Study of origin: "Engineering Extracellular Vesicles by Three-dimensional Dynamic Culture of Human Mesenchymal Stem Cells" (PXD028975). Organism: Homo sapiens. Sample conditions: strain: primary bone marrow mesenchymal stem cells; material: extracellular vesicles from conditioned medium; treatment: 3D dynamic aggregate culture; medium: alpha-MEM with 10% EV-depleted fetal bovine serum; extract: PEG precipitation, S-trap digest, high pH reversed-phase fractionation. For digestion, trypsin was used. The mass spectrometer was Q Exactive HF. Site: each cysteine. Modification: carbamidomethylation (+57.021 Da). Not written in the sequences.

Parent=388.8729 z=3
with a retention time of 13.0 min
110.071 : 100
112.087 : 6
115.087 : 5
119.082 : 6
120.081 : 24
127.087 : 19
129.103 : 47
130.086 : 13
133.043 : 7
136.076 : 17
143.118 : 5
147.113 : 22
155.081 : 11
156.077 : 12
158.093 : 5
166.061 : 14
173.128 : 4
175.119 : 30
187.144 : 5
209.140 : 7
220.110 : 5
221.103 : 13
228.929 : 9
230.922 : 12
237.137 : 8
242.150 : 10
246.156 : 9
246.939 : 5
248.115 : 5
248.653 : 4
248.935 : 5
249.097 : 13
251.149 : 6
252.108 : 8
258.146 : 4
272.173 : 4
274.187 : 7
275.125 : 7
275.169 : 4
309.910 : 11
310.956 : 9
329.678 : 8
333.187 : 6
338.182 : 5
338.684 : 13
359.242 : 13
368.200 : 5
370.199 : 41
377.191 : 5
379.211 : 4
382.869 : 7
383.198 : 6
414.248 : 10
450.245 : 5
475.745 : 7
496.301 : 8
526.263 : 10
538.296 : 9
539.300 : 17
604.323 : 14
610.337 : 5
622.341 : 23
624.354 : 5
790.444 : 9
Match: QHFQQHLAR
Reliability: secure, 99%
Not ruled out: n/a
Precursor mass error: +1.8 ppm | Source protein: Deubiquitinating protein VCPIP1 (VCPIP1, Q96JH7) | Observed mass: 1163.597 Da
Ions assigned: 110.071 imm. H; 112.087 imm. R-NH3; 120.081 imm. F; 158.093 y_1-NH3; 175.119 y_1; 246.156 y_2; 248.115 b_2-H2O; 248.653 y_4++; 249.097 b_2-NH3; 359.242 y_3; 368.200 y_6-NH3++; 379.211 internal QHL; 382.869 prec-H2O+++; 383.198 prec-NH3+++; 450.245 y_7++; 496.301 y_4; 624.354 y_5